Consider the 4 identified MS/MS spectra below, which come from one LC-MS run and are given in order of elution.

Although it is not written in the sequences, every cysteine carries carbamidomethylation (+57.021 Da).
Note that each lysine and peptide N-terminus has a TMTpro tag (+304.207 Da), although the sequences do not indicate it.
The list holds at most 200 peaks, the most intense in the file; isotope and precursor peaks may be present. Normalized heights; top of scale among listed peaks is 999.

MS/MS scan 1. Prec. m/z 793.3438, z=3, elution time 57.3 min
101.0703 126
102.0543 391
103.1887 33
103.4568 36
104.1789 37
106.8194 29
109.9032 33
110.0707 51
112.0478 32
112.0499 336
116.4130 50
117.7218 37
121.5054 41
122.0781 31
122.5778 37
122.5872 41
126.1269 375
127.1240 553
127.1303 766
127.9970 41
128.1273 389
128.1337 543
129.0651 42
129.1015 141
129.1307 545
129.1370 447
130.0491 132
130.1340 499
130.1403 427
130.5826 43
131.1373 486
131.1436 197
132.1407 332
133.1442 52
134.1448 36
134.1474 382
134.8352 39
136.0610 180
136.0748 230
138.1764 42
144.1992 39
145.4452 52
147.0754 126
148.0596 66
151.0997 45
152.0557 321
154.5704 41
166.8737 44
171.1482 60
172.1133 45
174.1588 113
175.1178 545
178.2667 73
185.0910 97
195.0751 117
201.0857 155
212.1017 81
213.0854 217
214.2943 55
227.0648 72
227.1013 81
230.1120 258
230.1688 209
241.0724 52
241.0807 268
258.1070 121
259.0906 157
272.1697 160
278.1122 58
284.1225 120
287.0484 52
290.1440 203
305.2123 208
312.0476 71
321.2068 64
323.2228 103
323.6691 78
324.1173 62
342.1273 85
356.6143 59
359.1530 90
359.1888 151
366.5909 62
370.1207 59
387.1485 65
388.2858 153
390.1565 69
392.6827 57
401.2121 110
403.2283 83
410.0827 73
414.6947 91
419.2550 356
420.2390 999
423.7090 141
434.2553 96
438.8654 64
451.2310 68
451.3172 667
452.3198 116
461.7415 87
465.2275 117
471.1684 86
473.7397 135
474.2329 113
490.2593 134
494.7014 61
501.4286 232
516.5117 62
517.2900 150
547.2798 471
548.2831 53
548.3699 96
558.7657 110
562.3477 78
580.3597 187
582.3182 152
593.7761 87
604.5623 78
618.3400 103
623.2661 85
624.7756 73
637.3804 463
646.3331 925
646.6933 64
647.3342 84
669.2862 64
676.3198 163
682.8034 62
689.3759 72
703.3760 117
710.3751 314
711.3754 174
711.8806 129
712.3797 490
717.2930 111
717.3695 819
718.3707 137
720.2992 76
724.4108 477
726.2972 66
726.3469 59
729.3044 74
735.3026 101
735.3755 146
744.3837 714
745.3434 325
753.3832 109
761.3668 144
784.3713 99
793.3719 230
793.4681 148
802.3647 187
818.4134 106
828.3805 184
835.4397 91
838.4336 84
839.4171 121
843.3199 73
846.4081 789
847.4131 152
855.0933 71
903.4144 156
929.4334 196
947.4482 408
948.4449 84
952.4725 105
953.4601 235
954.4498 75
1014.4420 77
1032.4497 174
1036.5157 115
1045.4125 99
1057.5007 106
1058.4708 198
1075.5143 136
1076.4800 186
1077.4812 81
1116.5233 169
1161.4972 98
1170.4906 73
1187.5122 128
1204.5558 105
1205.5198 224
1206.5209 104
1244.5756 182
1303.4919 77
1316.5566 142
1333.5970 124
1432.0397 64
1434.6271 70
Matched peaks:
* 420.24 = b1
* 646.33 = b3
* 717.37 = b4
* 846.41 = b5
* 127.13 = tag reporter
* 127.12 = tag reporter
* 129.13 = tag reporter
* 175.12 = y1
* 128.13 = tag reporter
* 130.13 = tag reporter
* 131.14 = tag reporter
* 547.28 = y5
* 129.14 = tag reporter
* 130.14 = tag reporter
* 102.05 = Imm-E
* 128.13 = tag reporter
* 134.15 = tag reporter
* 126.13 = tag reporter
* 132.14 = tag reporter
* 745.34 = y7-H3PO4
* 1205.52 = y11-H3PO4
* 305.21 = intact tag
* 290.14 = y2
* 131.14 = tag reporter
* 1076.48 = y10-H3PO4
* 676.32 = y6
* 847.41 = b5 M+1
* 517.29 = b2
* 718.37 = b4 M+1
* 1075.51 = b7
* 490.26 = y4
* 101.07 = Imm-Q
* 1333.60 = b9
* 1057.50 = b7-H2O
* 818.41 = a5
* 1204.56 = b8
* 1206.52 = y11-H3PO4 M+1
* 618.34 = a3
* 1045.41 = y9
* 359.15 = int ETQ
* 647.33 = b3 M+1
* 403.23 = y3
* 1077.48 = y10-H3PO4 M+1
* 1303.49 = y11
* 843.32 = y7
* 689.38 = a4
* 387.15 = int QEE
* 548.28 = y5 M+1
* 133.14 = tag reporter
* 134.14 = tag reporter
Suggested sequence: DPEAETQEETTS[Phospho]EGSIDR [fairly confident, 95%]
Mass error: -1.5 ppm; Bonds covered: 15 of 17

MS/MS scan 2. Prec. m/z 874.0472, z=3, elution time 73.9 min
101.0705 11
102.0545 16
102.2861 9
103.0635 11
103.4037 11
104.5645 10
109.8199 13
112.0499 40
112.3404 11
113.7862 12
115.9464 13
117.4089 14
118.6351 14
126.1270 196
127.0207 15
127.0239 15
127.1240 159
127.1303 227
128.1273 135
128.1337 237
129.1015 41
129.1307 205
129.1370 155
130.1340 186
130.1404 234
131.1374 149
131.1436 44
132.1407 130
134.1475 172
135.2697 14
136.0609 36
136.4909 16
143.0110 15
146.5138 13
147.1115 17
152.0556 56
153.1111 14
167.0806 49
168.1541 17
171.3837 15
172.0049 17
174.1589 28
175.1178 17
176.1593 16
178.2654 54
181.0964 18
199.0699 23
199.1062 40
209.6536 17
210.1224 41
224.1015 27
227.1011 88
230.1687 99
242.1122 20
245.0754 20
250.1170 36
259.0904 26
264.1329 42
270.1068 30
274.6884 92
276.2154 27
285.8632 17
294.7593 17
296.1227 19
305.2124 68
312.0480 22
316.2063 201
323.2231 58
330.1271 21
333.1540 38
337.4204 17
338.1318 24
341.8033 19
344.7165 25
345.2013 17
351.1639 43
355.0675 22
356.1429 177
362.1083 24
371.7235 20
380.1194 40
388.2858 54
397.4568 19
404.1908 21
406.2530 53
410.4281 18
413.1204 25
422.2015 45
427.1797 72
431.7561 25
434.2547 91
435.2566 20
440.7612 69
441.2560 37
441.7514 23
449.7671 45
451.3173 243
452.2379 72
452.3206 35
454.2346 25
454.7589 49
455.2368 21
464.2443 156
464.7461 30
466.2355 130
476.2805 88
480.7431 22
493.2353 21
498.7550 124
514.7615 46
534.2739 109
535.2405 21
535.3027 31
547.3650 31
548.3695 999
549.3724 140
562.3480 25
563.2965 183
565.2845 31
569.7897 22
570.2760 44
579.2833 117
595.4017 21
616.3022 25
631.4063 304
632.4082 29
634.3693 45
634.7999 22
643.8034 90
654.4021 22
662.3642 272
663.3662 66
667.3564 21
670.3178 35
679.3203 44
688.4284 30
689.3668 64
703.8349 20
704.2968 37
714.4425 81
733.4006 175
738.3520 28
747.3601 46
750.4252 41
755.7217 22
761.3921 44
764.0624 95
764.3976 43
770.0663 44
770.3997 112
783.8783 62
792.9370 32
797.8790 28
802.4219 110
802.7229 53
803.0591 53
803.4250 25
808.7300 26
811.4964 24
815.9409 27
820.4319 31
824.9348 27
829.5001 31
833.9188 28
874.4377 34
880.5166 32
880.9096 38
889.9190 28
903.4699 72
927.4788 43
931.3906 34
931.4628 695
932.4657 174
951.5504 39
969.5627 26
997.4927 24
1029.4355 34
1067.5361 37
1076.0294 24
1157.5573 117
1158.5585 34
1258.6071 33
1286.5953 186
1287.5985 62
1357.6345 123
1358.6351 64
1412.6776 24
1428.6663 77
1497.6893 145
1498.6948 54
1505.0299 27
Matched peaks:
* 548.37 = y2
* 931.46 = b6-H3PO4
* 631.41 = y3-H3PO4
* 662.36 = b3
* 451.32 = y1
* 128.13 = tag reporter
* 130.14 = tag reporter
* 127.13 = tag reporter
* 129.13 = tag reporter
* 316.21 = y3-H3PO4²⁺
* 126.13 = tag reporter
* 130.13 = tag reporter
* 1286.60 = b9-H3PO4
* 563.30 = b2
* 356.14 = int EPE
* 733.40 = b4
* 932.47 = b6-H3PO4 M+1
* 134.15 = tag reporter
* 127.12 = tag reporter
* 464.24 = y5²⁺
* 129.14 = tag reporter
* 131.14 = tag reporter
* 549.37 = y2 M+1
* 128.13 = tag reporter
* 132.14 = tag reporter
* 498.76 = y6-H3PO4²⁺
* 1357.63 = b10-H3PO4
* 1157.56 = b8-H3PO4
* 802.42 = b5-H3PO4
* 534.27 = y7-H3PO4²⁺
* 274.69 = y2²⁺
* 434.25 = b1
* 227.10 = int EP
* 1428.67 = b11-H3PO4
* 427.18 = int PEEA
* 305.21 = intact tag
* 663.37 = b3 M+1
* 1358.64 = b10-H3PO4 M+1
* 1287.60 = b9-H3PO4 M+1
* 747.36 = y11-H3PO4²⁺
* 634.37 = a3
* 131.14 = tag reporter
* 927.48 = y5
* 199.11 = int PT
* 380.12 = int PTT[Phospho]
* 1067.54 = y7-H3PO4
* 452.32 = y1 M+1
* 1158.56 = b8-H3PO4 M+1
* 1029.44 = b6
* 535.30 = a2
* 829.50 = y5-H3PO4
* 464.75 = y5²⁺ M+1
* 632.41 = y3-H3PO4 M+1
* 259.09 = int EE
* 803.43 = b5-H3PO4 M+1
* 338.13 = int EPE-H2O
* 362.11 = int PTT[Phospho]-H2O
* 569.79 = y8-H3PO4²⁺
* 330.13 = int EEA
* 435.26 = b1 M+1
* 181.10 = int PT-H2O
* 102.05 = Imm-E
Suggested sequence: EEVAS[Phospho]EPEEAAS[Phospho]PTT[Phospho]PK [confident, 99%]
Mass error: -3.6 ppm; Bonds covered: 8 of 16

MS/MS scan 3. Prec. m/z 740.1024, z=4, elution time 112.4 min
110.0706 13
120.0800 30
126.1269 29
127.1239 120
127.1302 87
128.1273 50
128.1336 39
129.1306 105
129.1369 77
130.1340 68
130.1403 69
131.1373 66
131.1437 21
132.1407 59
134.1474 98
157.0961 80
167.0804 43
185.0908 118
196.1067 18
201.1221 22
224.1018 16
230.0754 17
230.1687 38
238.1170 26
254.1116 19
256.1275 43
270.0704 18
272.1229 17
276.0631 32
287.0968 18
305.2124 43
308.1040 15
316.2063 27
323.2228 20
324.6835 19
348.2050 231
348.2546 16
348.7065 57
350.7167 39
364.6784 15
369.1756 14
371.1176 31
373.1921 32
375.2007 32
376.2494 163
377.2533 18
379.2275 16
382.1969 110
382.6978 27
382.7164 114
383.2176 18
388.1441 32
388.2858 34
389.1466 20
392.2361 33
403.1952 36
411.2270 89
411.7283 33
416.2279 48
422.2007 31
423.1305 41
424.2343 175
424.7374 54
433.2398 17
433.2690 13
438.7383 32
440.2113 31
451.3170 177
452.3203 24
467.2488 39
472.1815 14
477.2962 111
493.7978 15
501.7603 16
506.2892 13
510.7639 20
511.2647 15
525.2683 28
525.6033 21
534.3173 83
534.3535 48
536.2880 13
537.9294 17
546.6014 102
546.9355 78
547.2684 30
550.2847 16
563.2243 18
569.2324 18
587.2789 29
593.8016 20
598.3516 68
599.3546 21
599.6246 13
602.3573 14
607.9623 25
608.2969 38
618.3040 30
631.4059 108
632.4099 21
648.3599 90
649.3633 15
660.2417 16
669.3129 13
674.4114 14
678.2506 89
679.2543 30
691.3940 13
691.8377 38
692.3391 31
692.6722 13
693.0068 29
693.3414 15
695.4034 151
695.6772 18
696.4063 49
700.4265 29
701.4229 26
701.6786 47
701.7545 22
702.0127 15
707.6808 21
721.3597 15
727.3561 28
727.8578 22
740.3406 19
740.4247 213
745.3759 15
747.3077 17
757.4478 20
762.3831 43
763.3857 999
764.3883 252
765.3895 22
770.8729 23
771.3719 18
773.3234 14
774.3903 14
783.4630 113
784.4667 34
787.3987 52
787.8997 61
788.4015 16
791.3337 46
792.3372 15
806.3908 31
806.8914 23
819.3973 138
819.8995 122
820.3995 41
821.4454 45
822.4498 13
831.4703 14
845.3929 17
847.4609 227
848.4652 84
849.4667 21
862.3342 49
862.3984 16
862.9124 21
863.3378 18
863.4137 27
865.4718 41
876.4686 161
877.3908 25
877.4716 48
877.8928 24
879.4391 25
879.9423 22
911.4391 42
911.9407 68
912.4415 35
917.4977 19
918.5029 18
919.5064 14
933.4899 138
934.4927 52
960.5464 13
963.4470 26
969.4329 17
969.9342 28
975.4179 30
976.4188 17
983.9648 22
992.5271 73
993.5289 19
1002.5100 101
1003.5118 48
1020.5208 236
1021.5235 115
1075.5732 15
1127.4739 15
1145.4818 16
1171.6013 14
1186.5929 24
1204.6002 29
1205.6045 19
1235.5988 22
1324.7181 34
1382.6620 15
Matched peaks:
* 763.39 = b5
* 764.39 = b5 M+1
* 1020.52 = b8
* 348.21 = y3²⁺
* 451.32 = y1
* 376.25 = b1
* 876.47 = b6
* 695.40 = y3
* 933.49 = b7
* 127.12 = tag reporter
* 185.09 = int SP
* 1021.52 = b8 M+1
* 382.72 = y4-H3PO4²⁺
* 477.30 = b2
* 631.41 = y3-CH4SO
* 129.13 = tag reporter
* 1002.51 = b8-H2O
* 134.15 = tag reporter
* 648.36 = b4
* 678.25 = int PSAFCD
* 127.13 = tag reporter
* 534.32 = b3
* 157.10 = int SP-CO
* 129.14 = tag reporter
* 992.53 = a8
* 130.14 = tag reporter
* 598.35 = y2
* 130.13 = tag reporter
* 131.14 = tag reporter
* 132.14 = tag reporter
* 348.71 = y3²⁺ M+1
* 934.49 = b7 M+1
* 128.13 = tag reporter
* 696.41 = y3 M+1
* 877.47 = b6 M+1
* 534.35 = y2-CH4SO
* 1003.51 = b8-H2O M+1
* 305.21 = intact tag
* 256.13 = int PSA
* 167.08 = int SP-H2O
* 865.47 = y5-H3PO4
* 423.13 = int FCD
* 128.13 = tag reporter
* 403.20 = int PSAF
* 276.06 = int CD
* 388.14 = int TGND
* 440.21 = int PSPSA
* 679.25 = int PSAFCD M+1
* 120.08 = Imm-F
* 126.13 = tag reporter
* 587.28 = y7-H2O²⁺
* 1204.60 = b10
* 969.93 = y14²⁺ M+1
* 316.21 = y3-CH4SO²⁺
* 238.12 = int PSA-H2O
* 963.45 = y5
* 877.39 = y12²⁺
* 877.89 = y12²⁺ M+1
* 452.32 = y1 M+1
* 1186.59 = b10-H2O
* 765.39 = b5 M+2
* 599.35 = y2 M+1
* 131.14 = tag reporter
* 632.41 = y3-CH4SO M+1
* 389.15 = int CDL
* 993.53 = a8 M+1
* 1205.60 = b10 M+1
* 254.11 = int SPS-H2O
* 377.25 = b1 M+1
* 563.22 = int PSAFC
* 287.10 = int GND
* 383.22 = y4-H3PO4²⁺ M+1
* 845.39 = y12-CH4SO²⁺
* 433.24 = y5-H3PO4²⁺
* 272.12 = int SPS
* 230.08 = int ND
* 969.43 = y14²⁺
* 862.40 = y4
* 348.25 = a1
* 745.38 = b5-H2O
* 308.10 = int FC
* 649.36 = b4 M+1
* 369.18 = int SPSP
Suggested sequence: ATGNDIGSPSPSAFCDLTS[Phospho]PM[Oxidation]K [confident, 98%]
Mass error: -1.3 ppm; Bonds covered: 14 of 21

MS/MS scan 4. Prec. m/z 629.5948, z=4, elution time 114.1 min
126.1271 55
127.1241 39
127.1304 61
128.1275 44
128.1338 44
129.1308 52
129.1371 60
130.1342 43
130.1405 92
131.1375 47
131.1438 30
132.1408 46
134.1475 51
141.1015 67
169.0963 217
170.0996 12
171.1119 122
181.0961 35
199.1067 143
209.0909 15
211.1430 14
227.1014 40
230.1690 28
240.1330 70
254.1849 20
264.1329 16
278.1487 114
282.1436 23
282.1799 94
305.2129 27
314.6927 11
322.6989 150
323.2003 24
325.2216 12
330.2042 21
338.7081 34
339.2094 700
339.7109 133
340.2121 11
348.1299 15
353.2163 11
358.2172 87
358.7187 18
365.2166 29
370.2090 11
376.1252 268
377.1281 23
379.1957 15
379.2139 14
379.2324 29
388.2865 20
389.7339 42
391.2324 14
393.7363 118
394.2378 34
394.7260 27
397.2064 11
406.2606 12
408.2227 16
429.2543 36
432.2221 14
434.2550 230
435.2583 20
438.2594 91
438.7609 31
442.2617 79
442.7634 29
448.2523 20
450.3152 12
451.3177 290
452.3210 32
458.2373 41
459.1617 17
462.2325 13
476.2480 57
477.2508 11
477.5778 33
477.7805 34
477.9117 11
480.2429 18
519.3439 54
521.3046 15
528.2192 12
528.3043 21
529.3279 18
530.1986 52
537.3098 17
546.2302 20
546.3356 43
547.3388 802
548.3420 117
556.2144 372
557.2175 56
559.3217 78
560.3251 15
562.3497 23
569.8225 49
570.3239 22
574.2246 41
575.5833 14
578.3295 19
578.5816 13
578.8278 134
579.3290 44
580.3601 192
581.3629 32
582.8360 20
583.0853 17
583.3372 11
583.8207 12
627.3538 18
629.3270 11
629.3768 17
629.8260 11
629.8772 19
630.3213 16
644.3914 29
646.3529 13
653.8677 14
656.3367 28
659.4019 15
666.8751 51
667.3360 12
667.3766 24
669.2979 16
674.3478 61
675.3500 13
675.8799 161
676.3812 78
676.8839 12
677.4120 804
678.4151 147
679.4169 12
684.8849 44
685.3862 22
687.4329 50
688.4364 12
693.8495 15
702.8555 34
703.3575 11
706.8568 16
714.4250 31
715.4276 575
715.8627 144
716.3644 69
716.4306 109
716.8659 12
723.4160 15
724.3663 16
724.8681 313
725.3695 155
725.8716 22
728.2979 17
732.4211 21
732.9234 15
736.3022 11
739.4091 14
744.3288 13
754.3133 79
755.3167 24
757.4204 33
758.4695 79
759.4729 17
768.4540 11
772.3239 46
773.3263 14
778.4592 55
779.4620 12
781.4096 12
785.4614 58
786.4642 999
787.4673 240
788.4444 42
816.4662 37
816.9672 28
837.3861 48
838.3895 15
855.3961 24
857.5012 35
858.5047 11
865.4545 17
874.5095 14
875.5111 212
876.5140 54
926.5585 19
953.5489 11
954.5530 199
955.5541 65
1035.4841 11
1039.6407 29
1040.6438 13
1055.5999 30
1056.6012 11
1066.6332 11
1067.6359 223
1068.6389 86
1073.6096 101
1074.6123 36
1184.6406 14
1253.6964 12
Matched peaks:
* 786.46 = b5
* 677.41 = y3
* 547.34 = b2
* 339.21 = y3²⁺
* 715.43 = b4
* 724.87 = y10²⁺
* 451.32 = y1
* 376.13 = int PPT[Phospho]
* 787.47 = b5 M+1
* 434.26 = b1
* 1067.64 = b8
* 169.10 = int PA
* 875.51 = y5
* 954.55 = b7
* 580.36 = y2
* 675.88 = y10-H3PO4²⁺
* 725.37 = y10²⁺ M+1
* 678.42 = y3 M+1
* 715.86 = y10-H2O²⁺
* 199.11 = int PT
* 578.83 = y8-H3PO4²⁺
* 339.71 = y3²⁺ M+1
* 171.11 = int PT-CO
* 548.34 = b2 M+1
* 716.43 = b4 M+1
* 1073.61 = y7
* 282.18 = int IPA
* 130.14 = tag reporter
* 438.26 = y5²⁺
* 1068.64 = b8 M+1
* 758.47 = a5
* 676.38 = y10-H3PO4²⁺ M+1
* 240.13 = int PAA
* 716.36 = y10-H2O²⁺ M+1
* 141.10 = int PA-CO
* 955.55 = b7 M+1
* 127.13 = tag reporter
* 129.14 = tag reporter
* 126.13 = tag reporter
* 778.46 = y4
* 519.34 = a2
* 876.51 = y5 M+1
* 129.13 = tag reporter
* 134.15 = tag reporter
* 687.43 = a4
* 131.14 = tag reporter
* 132.14 = tag reporter
* 128.13 = tag reporter
* 128.13 = tag reporter
* 579.33 = y8-H3PO4²⁺ M+1
* 130.13 = tag reporter
* 389.73 = y4²⁺
* 574.22 = int PPT[Phospho]PT
* 227.10 = int PE
* 127.12 = tag reporter
* 816.47 = y13-H3PO4²⁺
* 429.25 = y5-H2O²⁺
* 1074.61 = y7 M+1
* 181.10 = int PT-H2O
* 857.50 = y5-H2O
* 581.36 = y2 M+1
* 452.32 = y1 M+1
* 438.76 = y5²⁺ M+1
* 131.14 = tag reporter
* 1055.60 = y7-H2O
* 1039.64 = a8
* 379.23 = int PALP
* 644.39 = b3
* 816.97 = y13-H3PO4²⁺ M+1
* 305.21 = intact tag
* 562.35 = y2-H2O
* 377.13 = int PPT[Phospho] M+1
* 725.87 = y10²⁺ M+2
* 732.42 = y11-H3PO4²⁺
* 528.30 = y7-H2O²⁺
* 330.20 = y3-H2O²⁺
* 435.26 = b1 M+1
* 926.56 = a7
* 627.35 = y9-H3PO4²⁺
* 529.33 = b2-H2O
* 537.31 = y7²⁺
* 865.45 = y13²⁺
* 759.47 = a5 M+1
* 408.22 = int PAAPA
* 659.40 = y3-H2O
* 209.09 = int PE-H2O
* 732.92 = y11-H3PO4²⁺ M+1
* 521.30 = int PAAPAL
* 211.14 = int IP
* 1040.64 = a8 M+1
* 676.88 = y10-H3PO4²⁺ M+2
* 781.41 = y11²⁺
* 667.34 = y9-H2O²⁺
* 406.26 = a1
* 679.42 = y3 M+2
* 716.87 = y10-H2O²⁺ M+2
* 170.10 = int PA M+1
* 1253.70 = y9-H3PO4
* 688.44 = a4 M+1
* 779.46 = y4 M+1
* 858.50 = y5-H2O M+1
* 353.22 = int IPAA
* 768.45 = b5-H2O
* 340.21 = y3²⁺ M+2
* 1056.60 = y7-H2O M+1
* 397.21 = int PTPT
Suggested sequence: EIPAAPALPPT[Phospho]PTPTPEK [fairly confident, 95%]
Mass error: -5.2 ppm; Bonds covered: 13 of 17

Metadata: TMT-labelled peptides enriched for phosphopeptides (pS/pT/pY), fractionated, analysed by LC-MS with a 180 min gradient. Sample conditions: fraction: 1. enzyme=trypsin. Which fragmentation method? HCD.